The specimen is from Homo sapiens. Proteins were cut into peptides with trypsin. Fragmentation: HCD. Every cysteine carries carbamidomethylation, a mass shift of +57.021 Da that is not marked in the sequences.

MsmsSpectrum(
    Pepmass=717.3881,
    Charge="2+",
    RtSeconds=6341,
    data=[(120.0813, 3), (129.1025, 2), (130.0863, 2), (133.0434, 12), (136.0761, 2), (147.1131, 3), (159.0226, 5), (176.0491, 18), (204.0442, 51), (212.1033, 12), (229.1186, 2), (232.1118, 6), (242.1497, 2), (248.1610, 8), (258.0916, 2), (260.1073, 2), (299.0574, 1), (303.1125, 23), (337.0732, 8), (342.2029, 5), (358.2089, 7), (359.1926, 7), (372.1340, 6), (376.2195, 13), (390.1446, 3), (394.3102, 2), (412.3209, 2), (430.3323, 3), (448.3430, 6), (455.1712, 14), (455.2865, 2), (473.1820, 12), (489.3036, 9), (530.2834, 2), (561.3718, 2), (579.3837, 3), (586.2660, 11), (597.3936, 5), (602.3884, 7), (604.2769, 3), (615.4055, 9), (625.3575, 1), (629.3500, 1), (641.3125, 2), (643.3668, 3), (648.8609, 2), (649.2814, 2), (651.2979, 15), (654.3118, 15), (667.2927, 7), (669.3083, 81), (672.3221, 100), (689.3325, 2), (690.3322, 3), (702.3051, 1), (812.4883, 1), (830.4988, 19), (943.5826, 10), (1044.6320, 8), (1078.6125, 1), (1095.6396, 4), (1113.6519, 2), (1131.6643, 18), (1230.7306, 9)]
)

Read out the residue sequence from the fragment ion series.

For the precursor at m/z 717.3881 in charge state 2+, the neutral mass is 1432.762 Da.

Starting from water plus a proton (19.018), the y series reads from the C-terminus:
y1 147.1131: +128.0953 = K
y2 248.1610: +101.0479 = T
y3 376.2195: +128.0585 = Q
y4 489.3036: +113.0841 = L/I
y5 602.3884: +113.0848 = L/I
y7 830.4988: +228.1104 = a gap that could be D + L/I, or E + V, or M + P
y8 943.5826: +113.0838 = L/I
y9 1044.6320: +101.0494 = T
y10 1131.6643: +87.0323 = S
y11 1230.7306: +99.0663 = V
MH+ minus the last y ion: 203.04 = C(+57.02) with the terminal +43.01

b ions read from the N-terminal end; the starting point is a proton (1.007):
b1 204.0442: +203.0369 = C(+57.02) with the terminal +43.01
b2 303.1125: +99.0683 = V
b3 390.1446: +87.0321 = S
b5 604.2769: +214.1323 = a gap that could be L/I + T

Together the steps give [Carbamyl]-CVSTL<gap 228.1104>LLQTK, with each open stretch written as its mass. L stands for leucine or isoleucine, which have the same mass.

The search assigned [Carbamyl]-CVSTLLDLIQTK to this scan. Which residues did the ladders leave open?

228.1104 Da is LD, whose residues add up to 228.111.
Calculated mass 1432.760 Da; observed 1432.762 Da.

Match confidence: 0.99
Fragment ions: {"y1": 147.1131, "y2": 248.1610, "y3": 376.2195, "y4": 489.3036, "y5": 602.3884, "y7": 830.4988, "y8": 943.5826, "y9": 1044.6320, "y10": 1131.6643, "y11": 1230.7306, "b1": 204.0442, "b2": 303.1125, "b3": 390.1446, "b5": 604.2769, "y1-H2O": 129.1025, "y1-NH3": 130.0863, "y3-H2O": 358.2089, "y3-NH3": 359.1926, "y7-H2O": 812.4883, "y10-H2O": 1113.6519, "b3-H2O": 372.1340, "b4-H2O": 473.1820, "b5-H2O": 586.2660, "a1": 176.0491, "internal-LD": 229.1186, "internal-IQ": 242.1497, "internal-LLD": 342.2029, "internal-LLDL": 455.2865, "C(cam) immonium": 133.0434}